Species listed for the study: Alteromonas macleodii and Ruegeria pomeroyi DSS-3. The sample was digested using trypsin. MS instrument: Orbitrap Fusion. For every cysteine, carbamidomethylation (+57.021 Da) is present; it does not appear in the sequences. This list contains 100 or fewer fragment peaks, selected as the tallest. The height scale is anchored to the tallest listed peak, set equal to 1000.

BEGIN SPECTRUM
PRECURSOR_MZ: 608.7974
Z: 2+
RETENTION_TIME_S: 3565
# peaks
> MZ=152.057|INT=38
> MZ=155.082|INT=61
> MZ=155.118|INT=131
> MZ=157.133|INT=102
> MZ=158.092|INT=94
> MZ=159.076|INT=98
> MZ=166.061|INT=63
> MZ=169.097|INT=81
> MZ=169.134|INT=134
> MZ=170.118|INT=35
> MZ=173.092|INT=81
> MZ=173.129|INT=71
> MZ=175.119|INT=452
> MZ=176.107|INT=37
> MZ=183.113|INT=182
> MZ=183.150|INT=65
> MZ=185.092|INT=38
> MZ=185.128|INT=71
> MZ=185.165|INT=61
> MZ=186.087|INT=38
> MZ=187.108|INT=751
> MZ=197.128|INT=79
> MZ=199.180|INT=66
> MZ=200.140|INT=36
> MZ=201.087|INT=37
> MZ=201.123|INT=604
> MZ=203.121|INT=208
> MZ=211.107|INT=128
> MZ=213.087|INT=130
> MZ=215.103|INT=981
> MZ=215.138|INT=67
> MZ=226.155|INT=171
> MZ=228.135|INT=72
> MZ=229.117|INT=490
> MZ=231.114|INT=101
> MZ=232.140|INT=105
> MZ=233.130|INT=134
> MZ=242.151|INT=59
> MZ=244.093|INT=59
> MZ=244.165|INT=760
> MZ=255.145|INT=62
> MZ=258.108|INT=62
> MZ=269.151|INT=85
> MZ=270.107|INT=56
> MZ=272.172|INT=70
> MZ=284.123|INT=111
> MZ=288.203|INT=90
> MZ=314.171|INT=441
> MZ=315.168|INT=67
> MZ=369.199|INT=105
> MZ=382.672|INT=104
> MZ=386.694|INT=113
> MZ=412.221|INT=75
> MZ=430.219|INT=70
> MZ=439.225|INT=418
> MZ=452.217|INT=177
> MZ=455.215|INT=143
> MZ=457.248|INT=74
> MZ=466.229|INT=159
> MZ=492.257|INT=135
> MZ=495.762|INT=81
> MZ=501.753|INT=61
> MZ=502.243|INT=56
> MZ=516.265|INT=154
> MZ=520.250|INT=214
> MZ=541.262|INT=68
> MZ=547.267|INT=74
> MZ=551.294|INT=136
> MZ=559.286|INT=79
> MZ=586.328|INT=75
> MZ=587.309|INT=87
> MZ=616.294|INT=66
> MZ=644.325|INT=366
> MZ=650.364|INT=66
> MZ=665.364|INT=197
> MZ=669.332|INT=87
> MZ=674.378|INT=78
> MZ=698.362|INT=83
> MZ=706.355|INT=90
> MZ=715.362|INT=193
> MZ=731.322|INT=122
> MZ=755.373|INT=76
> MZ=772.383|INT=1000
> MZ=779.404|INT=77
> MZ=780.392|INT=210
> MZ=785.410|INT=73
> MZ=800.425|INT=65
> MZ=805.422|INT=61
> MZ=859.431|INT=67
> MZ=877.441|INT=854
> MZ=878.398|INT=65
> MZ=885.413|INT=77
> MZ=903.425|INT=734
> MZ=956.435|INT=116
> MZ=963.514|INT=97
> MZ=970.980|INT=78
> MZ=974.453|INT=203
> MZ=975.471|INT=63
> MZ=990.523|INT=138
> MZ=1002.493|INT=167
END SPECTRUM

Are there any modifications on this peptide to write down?
No, none.

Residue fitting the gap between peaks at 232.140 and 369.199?
Spacing 137.059 -> histidine (H), residue mass 137.059.

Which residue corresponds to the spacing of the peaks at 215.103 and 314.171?
The interval measures 99.068 and matches valine (V), residue mass 99.068.

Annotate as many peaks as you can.
772.383 [y8], 215.103 [b2], 187.108 [a2], 903.425 [y9], 175.119 [y1], 314.171 [b3], 644.325 [y6], 715.362 [y7], 452.217 [y9++], 1002.493 [y10], 516.265 [y4], 386.694 [y8++], 369.199 [y3], 232.140 [y2], 158.092 [y1-NH3], 587.309 [y5], 501.753 [y10++], 186.087 [internal GAG]

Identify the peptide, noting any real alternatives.
1) DVVMGAGAFHGR [high]

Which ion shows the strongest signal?
The ion at m/z 772.383 is y8, corresponding to the last 8 residues (GAGAFHGR), charge 1+.

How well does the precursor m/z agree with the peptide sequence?
Computed m/z 608.7982, giving -1.3 ppm error.

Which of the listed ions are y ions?
y1, y2, y3, y4, y5, y6, y7, y8, y9 and y10.